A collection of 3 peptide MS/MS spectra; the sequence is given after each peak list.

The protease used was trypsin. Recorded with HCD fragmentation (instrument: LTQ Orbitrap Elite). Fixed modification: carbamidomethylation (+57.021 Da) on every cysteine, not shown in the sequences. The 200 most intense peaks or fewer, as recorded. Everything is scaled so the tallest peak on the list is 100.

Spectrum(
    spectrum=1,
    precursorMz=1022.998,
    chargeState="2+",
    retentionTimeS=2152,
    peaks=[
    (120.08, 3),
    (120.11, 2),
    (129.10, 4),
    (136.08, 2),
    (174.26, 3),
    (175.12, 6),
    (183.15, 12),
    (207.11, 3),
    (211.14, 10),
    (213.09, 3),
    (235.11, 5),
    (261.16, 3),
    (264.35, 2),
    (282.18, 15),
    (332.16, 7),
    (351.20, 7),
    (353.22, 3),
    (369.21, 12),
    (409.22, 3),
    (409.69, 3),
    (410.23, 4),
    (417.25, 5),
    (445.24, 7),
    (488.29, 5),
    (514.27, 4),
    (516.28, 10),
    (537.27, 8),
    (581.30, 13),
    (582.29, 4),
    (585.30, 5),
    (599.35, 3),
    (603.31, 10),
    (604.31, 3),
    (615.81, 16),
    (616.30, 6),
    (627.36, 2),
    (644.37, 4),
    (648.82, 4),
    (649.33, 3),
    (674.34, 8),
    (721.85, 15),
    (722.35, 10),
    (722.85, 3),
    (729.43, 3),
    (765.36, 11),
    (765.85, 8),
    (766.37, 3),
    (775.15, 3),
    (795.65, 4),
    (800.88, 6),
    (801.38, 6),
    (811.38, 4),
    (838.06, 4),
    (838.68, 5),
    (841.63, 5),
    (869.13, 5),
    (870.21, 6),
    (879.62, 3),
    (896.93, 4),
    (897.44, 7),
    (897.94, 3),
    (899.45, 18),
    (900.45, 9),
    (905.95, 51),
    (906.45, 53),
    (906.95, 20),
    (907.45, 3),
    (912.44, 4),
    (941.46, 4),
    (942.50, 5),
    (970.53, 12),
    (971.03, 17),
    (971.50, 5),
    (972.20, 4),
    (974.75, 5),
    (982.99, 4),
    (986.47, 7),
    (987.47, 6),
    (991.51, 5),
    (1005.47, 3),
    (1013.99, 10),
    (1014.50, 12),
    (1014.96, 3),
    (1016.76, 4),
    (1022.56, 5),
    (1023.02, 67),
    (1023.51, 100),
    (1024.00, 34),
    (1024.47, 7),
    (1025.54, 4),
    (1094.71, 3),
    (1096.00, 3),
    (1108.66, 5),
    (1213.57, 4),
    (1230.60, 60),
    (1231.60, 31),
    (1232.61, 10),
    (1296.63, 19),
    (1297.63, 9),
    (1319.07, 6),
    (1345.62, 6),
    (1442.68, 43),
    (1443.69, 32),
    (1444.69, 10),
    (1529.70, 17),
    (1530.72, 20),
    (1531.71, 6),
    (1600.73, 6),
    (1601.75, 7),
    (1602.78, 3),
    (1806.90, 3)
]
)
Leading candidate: YAPLASPDPFSPQHGAYAR [99%]
Fragment annotation: Imm-F at 120.08 | Imm-Y at 136.08 | y(1) at 175.12 | internal PL-CO at 183.15 | a(2) at 207.11 | internal PL at 211.14 | internal PD at 213.09 | b(2) at 235.11 | internal APL at 282.18 | b(3) at 332.16 | internal APLA at 353.22 | internal PLAS at 369.21 | y(3) at 409.22 | a(4) at 417.25 | b(4) at 445.24 | a(5) at 488.29 | b(5) at 516.28 | y(5) at 537.27 | internal PLASPD at 581.30 | b(6)-H2O at 585.30 | b(6) at 603.31 | b(6) M+1 at 604.31 | y(11)²⁺ at 615.81 | y(6) at 674.34 | y(13)²⁺ at 721.85 | y(13)²⁺ M+1 at 722.35 | y(13)²⁺ M+2 at 722.85 | y(14)²⁺ at 765.36 | y(15)²⁺ at 800.88 | y(15)²⁺ M+1 at 801.38 | y(17)-H2O²⁺ at 896.93 | y(17)-NH3²⁺ at 897.44 | y(17)-NH3²⁺ M+1 at 897.94 | y(8) at 899.45 | y(8) M+1 at 900.45 | y(17)²⁺ at 905.95 | y(17)²⁺ M+1 at 906.45 | y(17)²⁺ M+2 at 906.95 | y(17)²⁺ M+3 at 907.45 | b(9) at 912.44 | y(18)²⁺ at 941.46 | y(9) at 986.47 | y(9) M+1 at 987.47 | parent-H2O²⁺ at 1013.99 | y(11)-NH3 at 1213.57 | y(11) at 1230.60 | y(11) M+1 at 1231.60 | y(11) M+2 at 1232.61 | y(12) at 1345.62 | y(13) at 1442.68 | y(13) M+1 at 1443.69 | y(13) M+2 at 1444.69 | y(14) at 1529.70 | y(14) M+1 at 1530.72 | y(14) M+2 at 1531.71 | y(15) at 1600.73 | y(15) M+1 at 1601.75

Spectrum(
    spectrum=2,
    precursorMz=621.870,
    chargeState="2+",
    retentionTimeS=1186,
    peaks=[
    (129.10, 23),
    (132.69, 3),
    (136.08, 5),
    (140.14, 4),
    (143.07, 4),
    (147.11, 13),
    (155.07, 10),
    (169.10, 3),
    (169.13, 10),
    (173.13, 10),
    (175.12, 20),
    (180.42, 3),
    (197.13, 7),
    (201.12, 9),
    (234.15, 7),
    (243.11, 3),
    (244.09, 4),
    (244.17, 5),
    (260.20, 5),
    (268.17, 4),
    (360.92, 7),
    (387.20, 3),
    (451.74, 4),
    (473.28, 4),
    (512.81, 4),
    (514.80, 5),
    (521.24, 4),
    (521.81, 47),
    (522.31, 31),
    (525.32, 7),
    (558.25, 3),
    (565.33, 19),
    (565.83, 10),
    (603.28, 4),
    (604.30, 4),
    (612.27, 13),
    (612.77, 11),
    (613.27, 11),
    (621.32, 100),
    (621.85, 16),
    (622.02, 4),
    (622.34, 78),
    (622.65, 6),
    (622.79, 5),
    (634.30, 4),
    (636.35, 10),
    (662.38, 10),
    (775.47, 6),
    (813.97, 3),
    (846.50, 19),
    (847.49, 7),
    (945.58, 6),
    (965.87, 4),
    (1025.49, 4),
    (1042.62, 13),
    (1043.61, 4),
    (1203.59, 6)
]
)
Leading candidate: ISPVALHHQLK [99%]
Fragment annotation: y(1)-H2O at 129.10 | y(1) at 147.11 | internal PV-CO at 169.13 | a(2) at 173.13 | internal PV at 197.13 | b(2) at 201.12 | y(2) at 260.20 | internal PVA at 268.17 | y(8)²⁺ at 473.28 | y(9)²⁺ at 521.81 | y(9)²⁺ M+1 at 522.31 | y(4) at 525.32 | y(10)²⁺ at 565.33 | y(10)²⁺ M+1 at 565.83 | y(5) at 662.38 | y(6) at 775.47 | y(7) at 846.50 | y(8) at 945.58 | y(9) at 1042.62

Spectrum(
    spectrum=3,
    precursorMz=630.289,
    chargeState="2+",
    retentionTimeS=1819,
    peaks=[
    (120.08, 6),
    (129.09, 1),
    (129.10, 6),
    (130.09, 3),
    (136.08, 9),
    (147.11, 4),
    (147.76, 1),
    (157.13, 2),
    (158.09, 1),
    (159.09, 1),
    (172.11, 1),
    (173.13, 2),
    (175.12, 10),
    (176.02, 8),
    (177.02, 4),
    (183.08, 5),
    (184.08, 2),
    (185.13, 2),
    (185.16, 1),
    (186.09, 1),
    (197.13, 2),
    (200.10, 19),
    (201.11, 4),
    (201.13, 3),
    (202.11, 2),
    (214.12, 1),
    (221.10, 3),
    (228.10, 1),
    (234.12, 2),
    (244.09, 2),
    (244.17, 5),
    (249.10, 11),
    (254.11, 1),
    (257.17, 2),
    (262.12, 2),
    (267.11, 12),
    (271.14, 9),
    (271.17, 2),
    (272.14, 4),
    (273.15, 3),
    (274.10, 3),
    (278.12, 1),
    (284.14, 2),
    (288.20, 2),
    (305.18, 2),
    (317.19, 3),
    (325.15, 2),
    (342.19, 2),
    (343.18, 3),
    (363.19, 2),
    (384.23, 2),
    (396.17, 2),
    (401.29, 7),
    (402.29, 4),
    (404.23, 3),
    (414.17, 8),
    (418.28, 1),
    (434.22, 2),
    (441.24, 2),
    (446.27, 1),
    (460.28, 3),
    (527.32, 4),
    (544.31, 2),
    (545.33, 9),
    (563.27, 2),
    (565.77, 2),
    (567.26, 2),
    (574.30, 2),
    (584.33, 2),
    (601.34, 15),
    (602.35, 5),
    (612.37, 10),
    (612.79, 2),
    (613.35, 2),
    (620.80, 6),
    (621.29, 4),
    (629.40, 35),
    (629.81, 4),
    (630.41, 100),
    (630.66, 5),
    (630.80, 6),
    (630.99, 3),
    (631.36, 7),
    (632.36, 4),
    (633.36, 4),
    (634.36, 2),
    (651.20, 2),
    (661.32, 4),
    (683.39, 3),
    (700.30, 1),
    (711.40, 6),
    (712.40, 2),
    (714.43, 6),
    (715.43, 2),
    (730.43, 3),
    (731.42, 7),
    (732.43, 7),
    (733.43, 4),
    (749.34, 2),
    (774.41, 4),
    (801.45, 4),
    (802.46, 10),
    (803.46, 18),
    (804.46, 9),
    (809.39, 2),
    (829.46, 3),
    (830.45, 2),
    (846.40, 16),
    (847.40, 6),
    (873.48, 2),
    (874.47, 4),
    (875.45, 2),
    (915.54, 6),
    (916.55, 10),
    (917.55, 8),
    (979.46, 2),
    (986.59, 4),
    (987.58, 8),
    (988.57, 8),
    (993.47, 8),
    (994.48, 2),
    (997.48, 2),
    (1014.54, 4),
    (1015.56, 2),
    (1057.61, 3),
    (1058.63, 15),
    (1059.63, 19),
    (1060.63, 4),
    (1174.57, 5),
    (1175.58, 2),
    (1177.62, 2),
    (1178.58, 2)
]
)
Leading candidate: EHFPWEATDK [99%]
Fragment annotation: Imm-F at 120.08 | y(1)-H2O at 129.10 | y(1)-NH3 at 130.09 | y(1) at 147.11 | Imm-W at 159.09 | b(2)-H2O at 249.10 | b(2) at 267.11 | y(3) at 363.19 | b(3)-H2O at 396.17 | b(3) at 414.17 | y(4) at 434.22 | y(5) at 563.27 | y(9)²⁺ at 565.77 | parent-H2O²⁺ at 621.29 | y(6) at 749.34 | y(7) at 846.40 | y(7) M+1 at 847.40 | y(8) at 993.47 | y(8) M+1 at 994.48